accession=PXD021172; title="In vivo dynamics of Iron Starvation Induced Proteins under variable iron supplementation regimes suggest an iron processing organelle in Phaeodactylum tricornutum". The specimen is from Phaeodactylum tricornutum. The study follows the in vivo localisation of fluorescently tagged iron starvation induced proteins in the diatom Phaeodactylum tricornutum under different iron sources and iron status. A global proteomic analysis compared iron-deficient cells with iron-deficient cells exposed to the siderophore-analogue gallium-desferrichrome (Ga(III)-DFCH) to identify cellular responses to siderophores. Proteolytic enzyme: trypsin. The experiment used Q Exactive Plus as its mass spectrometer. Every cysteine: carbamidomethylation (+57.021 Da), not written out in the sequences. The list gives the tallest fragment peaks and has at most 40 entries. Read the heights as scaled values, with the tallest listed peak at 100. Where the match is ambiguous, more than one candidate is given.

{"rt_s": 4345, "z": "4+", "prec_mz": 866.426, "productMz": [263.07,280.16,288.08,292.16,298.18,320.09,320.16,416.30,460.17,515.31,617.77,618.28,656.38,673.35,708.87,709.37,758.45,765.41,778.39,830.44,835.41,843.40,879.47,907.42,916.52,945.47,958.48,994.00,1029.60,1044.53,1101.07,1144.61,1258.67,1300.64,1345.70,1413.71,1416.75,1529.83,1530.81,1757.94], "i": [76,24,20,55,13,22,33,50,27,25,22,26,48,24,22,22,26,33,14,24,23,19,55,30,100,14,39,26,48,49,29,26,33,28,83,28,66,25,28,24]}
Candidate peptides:
1) M[+15.9949]DGPDSLTDKWITAGDDVLASNDLGTNLDKLR [90%]
From protein: non-specific serine/threonine protein kinase (chk2, B7FUM9)
Taxon: Phaeodactylum tricornutum
Neutral mass: 3461.675 Da
Residues the ladder does not order: M1-D2, P4-W11, G15-V18, G25-T26, N27-D29, K30-R32
Fragment ions:
mz,ion
416.30,y_3
758.45,y_6
916.52,y_8
1029.60,y_9
515.31,y_9(2+)
1144.61,y_10
1258.67,y_11
1345.70,y_12
673.35,y_12(2+)
1416.75,y_13
708.87,y_13(2+)
1529.83,y_14
765.41,y_14(2+)
958.48,y_18(2+)
994.00,y_19(2+)
1044.53,y_20(2+)
1101.07,y_21(2+)
263.07,b_2
320.09,b_3
1413.71,y_26-18(2+)
288.08,internal-GDD
709.37,y_13(2+) isotope